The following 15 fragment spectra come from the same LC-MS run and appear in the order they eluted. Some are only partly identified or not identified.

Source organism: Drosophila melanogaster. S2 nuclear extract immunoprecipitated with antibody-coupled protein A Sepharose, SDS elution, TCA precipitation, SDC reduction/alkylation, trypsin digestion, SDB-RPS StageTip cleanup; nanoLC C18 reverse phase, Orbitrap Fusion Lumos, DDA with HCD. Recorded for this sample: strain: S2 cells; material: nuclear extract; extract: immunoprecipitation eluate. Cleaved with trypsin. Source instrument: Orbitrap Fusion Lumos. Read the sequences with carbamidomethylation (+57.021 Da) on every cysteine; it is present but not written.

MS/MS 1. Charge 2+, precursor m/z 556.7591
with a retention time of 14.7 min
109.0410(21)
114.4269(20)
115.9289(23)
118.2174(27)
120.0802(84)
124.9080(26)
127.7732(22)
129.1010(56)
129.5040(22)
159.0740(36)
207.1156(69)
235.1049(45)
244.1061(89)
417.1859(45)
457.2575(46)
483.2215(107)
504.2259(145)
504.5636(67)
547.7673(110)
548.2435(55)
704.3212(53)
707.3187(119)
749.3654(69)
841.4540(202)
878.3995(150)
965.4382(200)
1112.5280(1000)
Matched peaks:
m/z 749.3654: y6
m/z 878.3995: y7 +E
m/z 965.4382: y8 +S
m/z 483.2215: y8^2
m/z 235.1049: b2 +FS
m/z 129.1010: y1-H2O
m/z 207.1156: a2
m/z 548.2435: precursor-NH3^2
m/z 120.0802: imm F
Assignment: FSESEEEKK - strong
PTMs: none
Calculated monoisotopic mass: 1111.5033 Da
Share of listed intensity explained: 29%
Neutral mass: 1111.504 Da

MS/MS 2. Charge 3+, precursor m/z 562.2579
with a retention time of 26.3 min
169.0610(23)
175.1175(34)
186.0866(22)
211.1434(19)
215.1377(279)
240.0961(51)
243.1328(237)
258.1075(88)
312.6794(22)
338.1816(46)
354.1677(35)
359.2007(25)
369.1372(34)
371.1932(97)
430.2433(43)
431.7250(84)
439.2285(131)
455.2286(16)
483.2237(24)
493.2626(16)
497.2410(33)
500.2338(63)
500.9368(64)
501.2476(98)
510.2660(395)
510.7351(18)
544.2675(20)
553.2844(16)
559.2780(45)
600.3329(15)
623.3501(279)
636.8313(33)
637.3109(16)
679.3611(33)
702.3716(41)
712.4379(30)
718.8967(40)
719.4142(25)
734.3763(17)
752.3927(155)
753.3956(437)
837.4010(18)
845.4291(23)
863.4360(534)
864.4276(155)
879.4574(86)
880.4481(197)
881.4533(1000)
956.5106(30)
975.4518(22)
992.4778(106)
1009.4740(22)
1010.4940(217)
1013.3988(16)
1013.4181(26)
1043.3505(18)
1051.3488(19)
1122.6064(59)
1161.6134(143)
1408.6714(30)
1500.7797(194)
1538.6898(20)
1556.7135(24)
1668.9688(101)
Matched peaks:
m/z 175.1175: y1 +R
m/z 359.2007: y3 +PS
m/z 430.2433: y4 +A
m/z 559.2780: y5 +E
m/z 1556.7135: y13
m/z 258.1075: b3 +GAE
m/z 1013.3988: b9
m/z 1538.6898: y13-H2O
m/z 240.0961: b3-H2O
Assignment: GAECTHLEDIEAPSR - strong
PTMs: only the fixed ones
Calculated monoisotopic mass: 1683.7522 Da
Share of listed intensity explained: 6%
Neutral mass: 1683.752 Da
Looks chimeric with: LEQEIATYR/2 at m/z 561.79, with b2 243.1328, y2 338.1816, b3 371.1932, y3 439.2285, b4 500.2338, y4 510.2660, y5 623.3501, y6 752.3927, y7 880.4481

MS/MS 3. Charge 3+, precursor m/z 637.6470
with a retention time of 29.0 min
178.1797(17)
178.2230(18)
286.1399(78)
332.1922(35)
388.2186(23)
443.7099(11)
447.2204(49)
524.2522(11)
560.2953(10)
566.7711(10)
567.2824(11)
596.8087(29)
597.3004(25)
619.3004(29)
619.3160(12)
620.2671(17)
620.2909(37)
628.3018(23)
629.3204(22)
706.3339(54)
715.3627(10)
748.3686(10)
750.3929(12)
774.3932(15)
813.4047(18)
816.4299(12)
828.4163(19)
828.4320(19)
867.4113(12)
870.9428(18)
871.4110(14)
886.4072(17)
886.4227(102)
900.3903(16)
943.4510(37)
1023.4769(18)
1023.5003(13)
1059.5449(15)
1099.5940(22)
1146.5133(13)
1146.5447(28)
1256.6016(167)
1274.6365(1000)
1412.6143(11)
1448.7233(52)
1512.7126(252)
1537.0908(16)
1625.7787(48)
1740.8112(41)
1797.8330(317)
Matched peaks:
m/z 388.2186: y4
m/z 886.4227: y9
m/z 443.7099: y9^2
m/z 1023.4769: y10 +H
m/z 706.3339: y13^2 +M(ox)QL
m/z 1512.7126: y14 +T
m/z 1625.7787: y15 +L
m/z 813.4047: y15^2
m/z 1740.8112: y16 +D
m/z 1797.8330: y17 +G
m/z 286.1399: b3 +LGD
m/z 871.4110: b8-NH3
Assignment: LGDLTM(ox)QLHPNAESPSGK - strong
PTMs: oxidation on M6
Calculated monoisotopic mass: 1909.9204 Da
Share of listed intensity explained: 34%
Protein match: Uncharacterized protein, isoform E (CG4831, Q8IPA8)
Neutral mass: 1909.919 Da

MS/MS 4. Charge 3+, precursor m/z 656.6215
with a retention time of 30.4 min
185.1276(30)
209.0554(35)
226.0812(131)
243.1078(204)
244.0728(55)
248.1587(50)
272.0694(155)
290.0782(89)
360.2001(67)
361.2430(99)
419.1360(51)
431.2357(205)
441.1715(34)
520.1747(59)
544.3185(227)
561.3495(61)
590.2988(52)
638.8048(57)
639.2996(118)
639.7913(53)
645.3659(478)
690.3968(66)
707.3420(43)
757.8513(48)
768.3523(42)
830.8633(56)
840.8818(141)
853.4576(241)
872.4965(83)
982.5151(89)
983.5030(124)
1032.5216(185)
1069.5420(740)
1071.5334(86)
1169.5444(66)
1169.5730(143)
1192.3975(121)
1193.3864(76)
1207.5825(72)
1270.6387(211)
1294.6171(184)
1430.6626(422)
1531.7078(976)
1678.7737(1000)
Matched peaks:
m/z 360.2001: y3 +GQR
m/z 431.2357: y4 +A
m/z 544.3185: y5 +L
m/z 645.3659: y6 +T
m/z 872.4965: y8 +NI
m/z 1032.5216: y9 +C
m/z 1169.5730: y10 +H
m/z 1270.6387: y11 +T
m/z 1430.6626: y12 +C
m/z 1531.7078: y13 +T
m/z 1678.7737: y14 +F
m/z 290.0782: b2 +EC
m/z 757.8513: y13-NH3^2
m/z 272.0694: b2-H2O
m/z 419.1360: b3-H2O
m/z 1192.3975: b9-H2O
m/z 1193.3864: b9-NH3
m/z 185.1276: internal-LA
Assignment: ECFTCTHCNITLAGQR - very strong
PTMs: only the fixed ones
Calculated monoisotopic mass: 1966.8448 Da
Share of listed intensity explained: 61%
Protein match: Limpet, isoform J (Lmpt, M9MRX0)
Neutral mass: 1966.843 Da

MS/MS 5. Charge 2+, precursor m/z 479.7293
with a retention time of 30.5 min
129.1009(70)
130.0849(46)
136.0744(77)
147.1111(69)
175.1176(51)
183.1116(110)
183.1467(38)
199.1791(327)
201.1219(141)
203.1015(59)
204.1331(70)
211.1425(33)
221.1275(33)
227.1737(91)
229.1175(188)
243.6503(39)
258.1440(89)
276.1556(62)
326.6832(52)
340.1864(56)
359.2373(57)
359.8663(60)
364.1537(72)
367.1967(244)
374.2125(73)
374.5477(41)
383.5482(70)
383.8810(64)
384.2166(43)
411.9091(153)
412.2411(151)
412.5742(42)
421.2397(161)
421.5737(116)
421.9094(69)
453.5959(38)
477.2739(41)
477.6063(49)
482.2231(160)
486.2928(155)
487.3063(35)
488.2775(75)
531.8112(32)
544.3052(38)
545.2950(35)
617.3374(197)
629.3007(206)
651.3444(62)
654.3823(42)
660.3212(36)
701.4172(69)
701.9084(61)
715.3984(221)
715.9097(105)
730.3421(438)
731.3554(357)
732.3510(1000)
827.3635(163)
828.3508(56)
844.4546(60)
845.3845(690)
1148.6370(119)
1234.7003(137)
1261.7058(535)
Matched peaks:
m/z 147.1111: y1 +K
m/z 204.1331: y2 +G
m/z 367.1967: y3 +Y
m/z 482.2231: y4 +D
m/z 629.3007: y5 +F
m/z 730.3421: y6 +T
m/z 229.1175: b2 +LD
m/z 129.1009: y1-H2O
m/z 130.0849: y1-NH3
m/z 827.3635: y7-H2O
m/z 828.3508: y7-NH3
m/z 201.1219: a2
m/z 136.0744: imm Y
Assignment: LDTFDYGK - very strong
PTMs: none
Calculated monoisotopic mass: 957.4444 Da
Share of listed intensity explained: 23%
Protein match: ATPase family AAA domain-containing protein 3A homolog (bor, Q9VEX6)
Neutral mass: 957.444 Da

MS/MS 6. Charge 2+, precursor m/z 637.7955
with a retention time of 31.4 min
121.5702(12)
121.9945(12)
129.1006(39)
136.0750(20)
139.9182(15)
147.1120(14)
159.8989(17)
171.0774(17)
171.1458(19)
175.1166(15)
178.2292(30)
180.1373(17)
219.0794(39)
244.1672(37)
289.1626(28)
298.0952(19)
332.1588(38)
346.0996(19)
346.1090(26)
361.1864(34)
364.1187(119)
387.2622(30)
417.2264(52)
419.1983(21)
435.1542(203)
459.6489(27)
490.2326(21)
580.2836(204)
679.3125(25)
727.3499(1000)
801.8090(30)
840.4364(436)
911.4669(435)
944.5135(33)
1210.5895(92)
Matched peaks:
m/z 175.1166: y1 +R
m/z 289.1626: y2 +N
m/z 417.2264: y3 +Q
m/z 580.2836: y4 +Y
m/z 727.3499: y5 +F
m/z 840.4364: y6 +I
m/z 911.4669: y7 +A
m/z 364.1187: b3 +TDM(ox)
m/z 435.1542: b4 +A
m/z 346.1090: b3-H2O
m/z 219.0794: internal-M(ox)A
m/z 136.0750: imm Y
Assignment: TDM(ox)AIFYQNR - very strong
PTMs: oxidation on M3
Calculated monoisotopic mass: 1273.5761 Da
Share of listed intensity explained: 81%
Protein match: RE66761p (Tom70, Q8MT29)
Neutral mass: 1273.576 Da

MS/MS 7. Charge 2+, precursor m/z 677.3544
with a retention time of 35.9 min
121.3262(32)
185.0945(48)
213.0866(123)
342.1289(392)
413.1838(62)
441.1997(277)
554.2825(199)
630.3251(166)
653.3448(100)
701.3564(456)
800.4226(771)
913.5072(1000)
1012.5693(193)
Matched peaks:
m/z 630.3251: y5
m/z 701.3564: y6 +A
m/z 800.4226: y7 +V
m/z 913.5072: y8 +L
m/z 1012.5693: y9 +V
m/z 213.0866: b2 +DP
m/z 342.1289: b3 +E
m/z 441.1997: b4 +V
m/z 554.2825: b5 +L
m/z 653.3448: b6 +V
m/z 185.0945: a2
Assignment: DPEVLVATEQRP - very strong
PTMs: none
Calculated monoisotopic mass: 1352.6936 Da
Share of listed intensity explained: 98%
Protein match: Proteasome subunit alpha type-1 (Prosalpha6, P12881)
Neutral mass: 1352.694 Da

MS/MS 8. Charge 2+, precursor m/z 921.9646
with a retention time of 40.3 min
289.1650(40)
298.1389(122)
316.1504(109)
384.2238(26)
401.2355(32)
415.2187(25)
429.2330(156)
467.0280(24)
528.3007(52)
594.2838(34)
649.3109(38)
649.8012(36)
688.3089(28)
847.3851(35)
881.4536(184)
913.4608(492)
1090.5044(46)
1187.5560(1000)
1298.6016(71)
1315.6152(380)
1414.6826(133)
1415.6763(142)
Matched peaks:
m/z 847.3851: y7
m/z 1090.5044: y10 +TAA
m/z 1187.5560: y11 +P
m/z 594.2838: y11^2
m/z 1315.6152: y12 +Q
m/z 1414.6826: y13 +V
m/z 316.1504: b3 +DSL
m/z 429.2330: b4 +I
m/z 528.3007: b5 +V
m/z 1298.6016: y12-NH3
m/z 649.3109: y12-H2O^2
m/z 649.8012: y12-NH3^2
m/z 298.1389: b3-H2O
m/z 401.2355: a4
m/z 1415.6763: y13 isotope
Assignment: DSLIVQPTAANSELDNR - strong
PTMs: none
Calculated monoisotopic mass: 1841.9119 Da
Share of listed intensity explained: 74%
Neutral mass: 1841.915 Da

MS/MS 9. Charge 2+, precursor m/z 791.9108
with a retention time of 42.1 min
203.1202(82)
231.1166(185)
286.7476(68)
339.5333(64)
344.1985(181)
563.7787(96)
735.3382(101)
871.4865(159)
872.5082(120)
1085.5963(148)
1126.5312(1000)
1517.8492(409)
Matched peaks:
m/z 1126.5312: y10
m/z 563.7787: y10^2
m/z 231.1166: b2 +VM
m/z 344.1985: b3 +I
m/z 203.1202: a2
Assignment: VMILPTVTDEEAHK - weak
Neutral mass: 1581.807 Da

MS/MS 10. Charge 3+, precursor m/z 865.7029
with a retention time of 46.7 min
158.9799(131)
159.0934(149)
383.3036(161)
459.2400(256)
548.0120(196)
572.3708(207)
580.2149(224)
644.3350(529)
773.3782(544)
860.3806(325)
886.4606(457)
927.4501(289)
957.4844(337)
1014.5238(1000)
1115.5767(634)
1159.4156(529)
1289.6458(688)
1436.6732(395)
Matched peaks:
m/z 644.3350: y5
m/z 773.3782: y6 +E
m/z 886.4606: y7 +L
m/z 957.4844: y8 +A
m/z 1014.5238: y9 +G
m/z 1115.5767: y10 +T
m/z 1289.6458: y12 +SS
m/z 927.4501: y16^2
m/z 1159.4156: b10
m/z 580.2149: b10^2
m/z 159.0934: imm W
Assignment: DQGHCGSCWAFSSTGALEGQHFR - strong
PTMs: only the fixed ones
Calculated monoisotopic mass: 2594.0815 Da
Share of listed intensity explained: 76%
Neutral mass: 2594.087 Da

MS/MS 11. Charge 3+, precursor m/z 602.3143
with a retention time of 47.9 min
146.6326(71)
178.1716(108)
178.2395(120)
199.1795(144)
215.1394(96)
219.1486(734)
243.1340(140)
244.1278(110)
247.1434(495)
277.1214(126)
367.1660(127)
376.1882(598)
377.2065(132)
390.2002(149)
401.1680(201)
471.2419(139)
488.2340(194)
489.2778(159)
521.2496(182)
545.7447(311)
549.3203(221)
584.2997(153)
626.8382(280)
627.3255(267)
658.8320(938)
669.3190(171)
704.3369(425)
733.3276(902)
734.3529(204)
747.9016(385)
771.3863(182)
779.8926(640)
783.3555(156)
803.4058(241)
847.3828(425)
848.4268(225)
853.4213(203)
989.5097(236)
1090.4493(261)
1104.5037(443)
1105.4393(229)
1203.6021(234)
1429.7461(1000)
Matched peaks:
m/z 521.2496: y5
m/z 733.3276: y7 +PD
m/z 367.1660: y7^2
m/z 847.3828: y8 +N
m/z 488.2340: y9^2 +K
m/z 545.7447: y10^2 +D
m/z 1203.6021: y11 +L
m/z 658.8320: y12^2 +I
m/z 1429.7461: y13 +I
m/z 779.8926: y14^2 +E
m/z 853.4213: y15^2 +F
m/z 247.1434: b2 +VF
m/z 376.1882: b3 +E
m/z 489.2778: b4 +I
m/z 626.8382: y12-CH4SO^2
m/z 747.9016: y14-CH4SO^2
m/z 771.3863: y14-NH3^2
m/z 219.1486: a2
m/z 215.1394: internal-EI-CO
m/z 243.1340: internal-EI
m/z 244.1278: internal-DK
m/z 390.2002: internal-FEI
Assignment: VFEIILDKNPDM(ox)AAGR - very strong
PTMs: oxidation on M12
Calculated monoisotopic mass: 1803.9189 Da
Share of listed intensity explained: 67%
Protein match: Eukaryotic translation initiation factor 2 subunit 2 (eIF2beta, P41375)
Neutral mass: 1803.921 Da

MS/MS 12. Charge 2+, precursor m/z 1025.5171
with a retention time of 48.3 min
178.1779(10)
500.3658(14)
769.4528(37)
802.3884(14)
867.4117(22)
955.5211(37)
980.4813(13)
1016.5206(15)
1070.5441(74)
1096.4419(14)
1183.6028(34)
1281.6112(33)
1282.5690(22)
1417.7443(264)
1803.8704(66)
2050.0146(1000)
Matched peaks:
m/z 769.4528: y7
m/z 955.5211: y9 +GE
m/z 1070.5441: y10 +D
m/z 1417.7443: y13 +PHI
m/z 1803.8704: y17
m/z 867.4117: b8
m/z 980.4813: b9 +I
m/z 1016.5206: precursor-H2O^2
m/z 2050.0146: precursor
Assignment: FVAEGEPHIDGEPGDLIVR - strong
PTMs: none
Calculated monoisotopic mass: 2049.0167 Da
Share of listed intensity explained: 92%
Protein match: DnaJ homolog shv (shv, Q9VPQ2)
Neutral mass: 2049.020 Da

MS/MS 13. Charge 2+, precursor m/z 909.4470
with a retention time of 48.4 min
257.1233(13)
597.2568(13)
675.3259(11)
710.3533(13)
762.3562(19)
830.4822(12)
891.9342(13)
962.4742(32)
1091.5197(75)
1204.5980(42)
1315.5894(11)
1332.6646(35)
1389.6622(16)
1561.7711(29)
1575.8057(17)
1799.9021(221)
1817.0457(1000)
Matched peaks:
m/z 675.3259: y5
m/z 762.3562: y6 +S
m/z 962.4742: y8 +SL
m/z 1091.5197: y9 +E
m/z 1204.5980: y10 +I
m/z 1332.6646: y11 +Q
m/z 1561.7711: y13 +TQ
m/z 257.1233: b2 +QQ
m/z 597.2568: b5-NH3
m/z 710.3533: b6-NH3
Assignment: QQTQQIESLSEELER - very strong
PTMs: none
Calculated monoisotopic mass: 1816.8803 Da
Share of listed intensity explained: 18%
Protein match: Centrosomin's beautiful sister, isoform A (Golgin97, Q7K4K7)
Neutral mass: 1816.879 Da

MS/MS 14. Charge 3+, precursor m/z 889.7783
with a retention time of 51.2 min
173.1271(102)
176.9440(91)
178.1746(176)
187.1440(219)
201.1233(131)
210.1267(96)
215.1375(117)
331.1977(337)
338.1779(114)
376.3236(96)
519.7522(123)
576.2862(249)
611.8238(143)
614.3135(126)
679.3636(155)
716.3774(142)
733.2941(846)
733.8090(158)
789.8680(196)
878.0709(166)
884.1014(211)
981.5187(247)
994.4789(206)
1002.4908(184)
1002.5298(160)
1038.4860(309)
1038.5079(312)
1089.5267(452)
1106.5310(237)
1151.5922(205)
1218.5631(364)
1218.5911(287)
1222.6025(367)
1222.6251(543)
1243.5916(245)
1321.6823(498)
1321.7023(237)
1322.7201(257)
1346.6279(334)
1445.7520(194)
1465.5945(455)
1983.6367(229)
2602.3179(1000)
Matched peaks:
m/z 614.3135: y6
m/z 1002.4908: y9 +IQM(ox)
m/z 1089.5267: y10 +S
m/z 1218.5911: y11 +E
m/z 1346.6279: y12 +Q
m/z 215.1375: b2 +TL
m/z 1038.5079: b9
m/z 519.7522: b9^2
m/z 1151.5922: b10 +I
m/z 576.2862: b10^2
m/z 1222.6251: b11 +A
m/z 611.8238: b11^2
m/z 1321.6823: b12 +V
m/z 201.1233: y2-NH3
m/z 716.3774: b13-H2O^2
m/z 187.1440: a2
m/z 884.1014: precursor-NH3^3
m/z 338.1779: internal-ISH
Assignment: TLEISHWGNIAVQESIQM(ox)THTGAK - strong
PTMs: oxidation on M18
Calculated monoisotopic mass: 2666.3122 Da
Share of listed intensity explained: 39%
Neutral mass: 2666.313 Da

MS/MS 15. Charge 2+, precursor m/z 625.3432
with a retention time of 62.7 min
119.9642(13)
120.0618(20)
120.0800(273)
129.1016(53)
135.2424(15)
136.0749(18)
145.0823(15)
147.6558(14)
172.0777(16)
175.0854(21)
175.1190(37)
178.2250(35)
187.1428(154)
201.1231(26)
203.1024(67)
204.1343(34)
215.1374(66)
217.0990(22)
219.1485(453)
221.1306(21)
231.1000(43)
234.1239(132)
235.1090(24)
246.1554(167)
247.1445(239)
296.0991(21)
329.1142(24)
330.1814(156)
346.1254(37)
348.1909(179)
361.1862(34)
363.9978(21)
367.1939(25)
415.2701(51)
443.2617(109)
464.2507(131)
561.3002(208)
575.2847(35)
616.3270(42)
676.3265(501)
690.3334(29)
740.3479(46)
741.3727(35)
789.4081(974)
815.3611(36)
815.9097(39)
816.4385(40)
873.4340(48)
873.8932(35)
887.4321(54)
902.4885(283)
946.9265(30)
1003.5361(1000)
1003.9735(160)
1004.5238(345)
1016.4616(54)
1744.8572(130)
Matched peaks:
m/z 175.1190: y1 +R
m/z 246.1554: y2 +A
m/z 361.1862: y3 +D
m/z 561.3002: y5 +SL
m/z 676.3265: y6 +D
m/z 789.4081: y7 +L
m/z 902.4885: y8 +I
m/z 1003.5361: y9 +T
m/z 247.1445: b2 +FV
m/z 348.1909: b3 +T
m/z 1004.5238: b9
m/z 330.1814: b3-H2O
m/z 443.2617: b4-H2O
m/z 219.1485: a2
m/z 616.3270: precursor-H2O^2
m/z 187.1428: internal-TI-CO
m/z 201.1231: internal-VT
m/z 215.1374: internal-TI
m/z 120.0800: imm F
Assignment: FVTILDSLDAR - very strong
PTMs: none
Calculated monoisotopic mass: 1248.6714 Da
Share of listed intensity explained: 76%
Neutral mass: 1248.672 Da